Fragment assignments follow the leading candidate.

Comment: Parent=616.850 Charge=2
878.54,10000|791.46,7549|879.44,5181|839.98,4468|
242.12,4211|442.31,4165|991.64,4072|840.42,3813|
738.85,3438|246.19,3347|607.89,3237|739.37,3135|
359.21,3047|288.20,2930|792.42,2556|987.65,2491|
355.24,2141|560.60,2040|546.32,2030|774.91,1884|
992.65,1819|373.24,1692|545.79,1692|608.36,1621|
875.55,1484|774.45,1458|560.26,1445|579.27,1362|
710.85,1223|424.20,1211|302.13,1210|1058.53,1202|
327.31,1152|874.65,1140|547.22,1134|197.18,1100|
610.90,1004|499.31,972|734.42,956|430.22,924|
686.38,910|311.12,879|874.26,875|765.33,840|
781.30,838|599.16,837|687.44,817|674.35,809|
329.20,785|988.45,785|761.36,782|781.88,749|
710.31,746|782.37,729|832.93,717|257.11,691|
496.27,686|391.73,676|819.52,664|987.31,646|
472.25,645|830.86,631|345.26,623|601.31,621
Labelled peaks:
246.19 y2
359.21 y3
472.25 y4
734.42 y6
791.46 y7
878.54 y8
991.64 y9
496.27 y9²⁺
545.79 y10²⁺
242.12 b3
355.24 b4
442.31 b5
499.31 b6
761.36 b8
874.65 b9
987.65 b10
1058.53 b11
774.45 y7-NH3
424.20 b5-H2O
327.31 a4
607.89 precursor-H2O²⁺
792.42 y7+i
879.44 y8+i
992.65 y9+i
Top hit: AAVLSGDFLLAR [99%]
Modified residues: none; Calculated mass: 1231.6925 Da; Intensity explained: 55%; Protein: Uncharacterized protein (AB1Y20_007514, A0AB34IX83); Location: 208-219; Observed mass: 1231.685 Da; Stretches of unproven order: D7-F8

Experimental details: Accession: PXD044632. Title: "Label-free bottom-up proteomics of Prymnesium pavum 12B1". Source organism: Prymnesium parvum. Recorded for this sample: strain: 12B1; material: lyophilized cell pellet; extract: tryptic peptides (urea/SDS lysate). Cleaved with trypsin. The peptide ions were fragmented by CID; the mass spectrometer was Orbitrap Fusion. MS2 resolution: low (0.5 m/z tolerance).